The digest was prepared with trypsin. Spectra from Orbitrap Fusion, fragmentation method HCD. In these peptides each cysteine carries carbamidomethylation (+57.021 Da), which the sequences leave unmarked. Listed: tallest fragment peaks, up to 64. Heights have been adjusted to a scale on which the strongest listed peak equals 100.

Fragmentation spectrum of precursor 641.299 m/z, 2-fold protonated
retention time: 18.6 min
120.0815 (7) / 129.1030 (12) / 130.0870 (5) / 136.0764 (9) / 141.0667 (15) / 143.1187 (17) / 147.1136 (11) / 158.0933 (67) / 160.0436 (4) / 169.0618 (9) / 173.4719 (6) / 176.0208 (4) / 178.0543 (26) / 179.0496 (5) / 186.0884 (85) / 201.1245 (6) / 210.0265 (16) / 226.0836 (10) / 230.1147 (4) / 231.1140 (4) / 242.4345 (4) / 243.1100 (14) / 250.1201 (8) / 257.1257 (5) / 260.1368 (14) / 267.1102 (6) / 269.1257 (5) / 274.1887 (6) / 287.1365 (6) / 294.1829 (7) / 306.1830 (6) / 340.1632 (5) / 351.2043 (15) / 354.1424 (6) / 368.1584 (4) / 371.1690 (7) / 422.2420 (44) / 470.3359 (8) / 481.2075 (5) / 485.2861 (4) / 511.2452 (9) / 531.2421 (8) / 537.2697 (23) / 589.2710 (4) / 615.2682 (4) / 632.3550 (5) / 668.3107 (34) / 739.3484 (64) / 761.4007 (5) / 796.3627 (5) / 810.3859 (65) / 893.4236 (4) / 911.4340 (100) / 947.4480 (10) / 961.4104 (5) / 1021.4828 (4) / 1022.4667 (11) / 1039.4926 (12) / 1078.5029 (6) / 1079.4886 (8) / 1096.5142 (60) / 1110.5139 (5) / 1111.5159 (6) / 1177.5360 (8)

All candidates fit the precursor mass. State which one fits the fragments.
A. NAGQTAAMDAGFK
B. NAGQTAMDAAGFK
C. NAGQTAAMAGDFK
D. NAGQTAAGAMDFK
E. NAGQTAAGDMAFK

Candidate A: NAGQTAAMDAGFK.

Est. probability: 0.99
Fragment matches:
911.4340,y9
186.0884,b2
158.0933,a2
810.3859,y8
739.3484,y7
1096.5142,y11
422.2420,y4
668.3107,y6
537.2697,y5
351.2043,y3
243.1100,b3
129.1030,y1-H2O
1039.4926,y10
1022.4667,y10-NH3
147.1136,y1
226.0836,b3-NH3
169.0618,b2-NH3
511.2452,y10-H2O^2
1079.4886,y11-NH3
294.1829,y2
371.1690,b4
120.0815,immonium F
1078.5029,y11-H2O
287.1365,int(GQT)
354.1424,b4-NH3
257.1257,int(AGQ)
130.0870,y1-NH3
269.1257,int(GQT-H2O)
230.1147,int(QT)
893.4236,y9-H2O
1021.4828,y10-H2O